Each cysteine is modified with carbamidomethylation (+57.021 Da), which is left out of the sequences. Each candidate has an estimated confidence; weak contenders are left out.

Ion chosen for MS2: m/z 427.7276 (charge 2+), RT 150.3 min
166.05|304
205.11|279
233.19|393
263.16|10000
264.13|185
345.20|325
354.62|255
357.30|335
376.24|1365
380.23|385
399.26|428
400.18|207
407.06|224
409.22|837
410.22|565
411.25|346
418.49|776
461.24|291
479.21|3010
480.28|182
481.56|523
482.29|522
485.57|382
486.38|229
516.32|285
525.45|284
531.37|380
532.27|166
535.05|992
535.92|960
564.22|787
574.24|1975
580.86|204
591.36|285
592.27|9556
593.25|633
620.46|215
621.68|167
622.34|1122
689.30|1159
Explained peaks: 166.05 is y1; 263.16 is y2; 376.24 is y3; 622.34 is y5; 233.19 is b2; 380.23 is b3; 479.21 is b4; 592.27 is b5; 689.30 is b6; 461.24 is b4-H2O; 574.24 is b5-H2O; 205.11 is a2; 480.28 is b4 M+1; 593.25 is b5 M+1
Candidate peptides:
1) TMFVIPF, 0.98
Modified residues: none
Formula: C43H63N7O9S
Calculated mass: 853.4408 Da
Bonds covered: 5 of 6
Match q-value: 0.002
Precursor neutral mass: 853.441 Da
Specificity: one end was not made by the enzyme
Stretches of unproven order: T1-M2

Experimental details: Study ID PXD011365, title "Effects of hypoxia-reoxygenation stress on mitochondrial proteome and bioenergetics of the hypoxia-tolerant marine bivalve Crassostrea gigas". The origin of the sample is Magallana gigas. Gill mitochondria isolated; total proteins separated by 1D PAGE and in-gel trypsin digested (LTQ Orbitrap Classic), or phosphoproteins enriched with Pro-Q Diamond, short 1D PAGE cleanup, in-gel digestion, StageTips; C18 nanoLC, data-dependent CID MS/MS on LTQ Orbitrap Velos. Conditions of this sample: material: gill mitochondria; extract: phosphoprotein-enriched mitochondrial proteins. Enzyme used for proteolysis: trypsin. Fragmentation used: CID. Low-resolution MS/MS; allow 0.5 m/z on fragment masses.